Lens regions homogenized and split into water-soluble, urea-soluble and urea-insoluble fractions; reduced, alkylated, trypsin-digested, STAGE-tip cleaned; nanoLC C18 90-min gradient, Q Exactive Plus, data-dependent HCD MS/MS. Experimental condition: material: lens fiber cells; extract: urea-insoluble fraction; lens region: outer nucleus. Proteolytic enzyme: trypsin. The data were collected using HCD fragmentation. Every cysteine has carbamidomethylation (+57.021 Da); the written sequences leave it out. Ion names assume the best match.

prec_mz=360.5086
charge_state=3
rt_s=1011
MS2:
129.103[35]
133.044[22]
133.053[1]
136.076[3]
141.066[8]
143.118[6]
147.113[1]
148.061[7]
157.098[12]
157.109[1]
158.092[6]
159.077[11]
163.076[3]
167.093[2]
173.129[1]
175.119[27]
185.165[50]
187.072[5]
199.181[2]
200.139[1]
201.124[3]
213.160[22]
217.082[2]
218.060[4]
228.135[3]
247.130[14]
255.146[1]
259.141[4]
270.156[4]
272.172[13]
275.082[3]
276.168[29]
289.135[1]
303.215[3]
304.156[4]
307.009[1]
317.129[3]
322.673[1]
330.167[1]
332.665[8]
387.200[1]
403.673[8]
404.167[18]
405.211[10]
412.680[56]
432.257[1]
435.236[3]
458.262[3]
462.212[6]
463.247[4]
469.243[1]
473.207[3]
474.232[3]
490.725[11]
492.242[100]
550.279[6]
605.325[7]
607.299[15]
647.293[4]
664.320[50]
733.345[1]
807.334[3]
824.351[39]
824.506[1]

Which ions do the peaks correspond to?
y1 +R = 175.119, y2 +K = 303.215, y3 +C = 463.247, y4 +S = 550.279, y5 +G = 607.299, y5²⁺ = 304.156, y6 +G = 664.320, y6²⁺ = 332.665, y7 +C = 824.351, y7²⁺ = 412.680, y8²⁺ +V = 462.212, y9²⁺ +G = 490.725, b2 +VG = 157.098, y1-H2O = 157.109, y1-NH3 = 158.092, y6-NH3 = 647.293, y7-H2O²⁺ = 403.673, y7-NH3²⁺ = 404.167, a2 = 129.103, int CG = 218.060, int CGG = 275.082, int CK = 289.135, int GVC = 317.129, C(cam) immonium = 133.044

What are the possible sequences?
VGVCGGSCKR
Estimated probability: 0.99
Alternative assignments: none

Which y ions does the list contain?
y1, y2, y3, y4, y5, y6, y7, y8 and y9.

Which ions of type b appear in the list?
b2.